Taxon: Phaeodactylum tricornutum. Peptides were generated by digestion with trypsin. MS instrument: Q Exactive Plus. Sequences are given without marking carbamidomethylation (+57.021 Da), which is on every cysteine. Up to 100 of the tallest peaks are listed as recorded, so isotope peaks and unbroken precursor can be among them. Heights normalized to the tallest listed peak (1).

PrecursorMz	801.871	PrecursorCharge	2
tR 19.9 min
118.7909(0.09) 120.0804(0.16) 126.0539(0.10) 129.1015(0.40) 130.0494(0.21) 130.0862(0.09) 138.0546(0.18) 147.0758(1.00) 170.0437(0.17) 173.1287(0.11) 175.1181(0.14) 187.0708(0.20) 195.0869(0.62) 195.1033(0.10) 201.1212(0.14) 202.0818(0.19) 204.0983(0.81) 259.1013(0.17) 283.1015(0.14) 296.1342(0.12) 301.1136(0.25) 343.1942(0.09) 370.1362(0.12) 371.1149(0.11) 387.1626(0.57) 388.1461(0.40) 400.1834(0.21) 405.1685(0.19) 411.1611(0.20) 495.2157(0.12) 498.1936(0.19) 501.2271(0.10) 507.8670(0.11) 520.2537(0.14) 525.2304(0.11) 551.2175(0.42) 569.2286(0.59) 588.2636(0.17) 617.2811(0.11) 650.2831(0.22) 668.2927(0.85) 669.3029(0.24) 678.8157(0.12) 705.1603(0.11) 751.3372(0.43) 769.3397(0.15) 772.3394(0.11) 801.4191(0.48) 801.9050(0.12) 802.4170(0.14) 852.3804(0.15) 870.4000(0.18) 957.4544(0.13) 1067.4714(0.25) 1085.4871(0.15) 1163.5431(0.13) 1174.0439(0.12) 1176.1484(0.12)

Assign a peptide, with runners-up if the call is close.
GHTDSAVTTQSISNGQ
Chance of being right: 99%

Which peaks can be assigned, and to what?
y1 +Q (147.0758), y2 +G (204.0983), y4 +SN (405.1685), b2 +GH (195.0869), b3 +T (296.1342), b4 +D (411.1611), b5 +S (498.1936), b6 +A (569.2286), b7 +V (668.2927), b8 +T (769.3397), b9 +T (870.4000), b11 +QS (1085.4871), y1-17 (130.0494), y2-17 (187.0708), y3-17 (301.1136), y4-18 (387.1626), y4-17 (388.1461), y5-17 (501.2271), y6-17 (588.2636), b6-18 (551.2175), b7-18 (650.2831), b8-18 (751.3372), b9-18 (852.3804), b11-18 (1067.4714), int(VT-28) (173.1287), int(VT) (201.1212), int(SN) (202.0818), int(SNG) (259.1013)

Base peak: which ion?
That peak, m/z 147.0758, is y1: the last residue (Q), charge 1+.

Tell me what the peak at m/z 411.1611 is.
m/z 411.1611 is labelled b4, which refers to the first 4 residues (GHTD), charge 1+.

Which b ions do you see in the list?
b2, b3, b4, b5, b6, b7, b8, b9 and b11.

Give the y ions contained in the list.
y1, y2 and y4.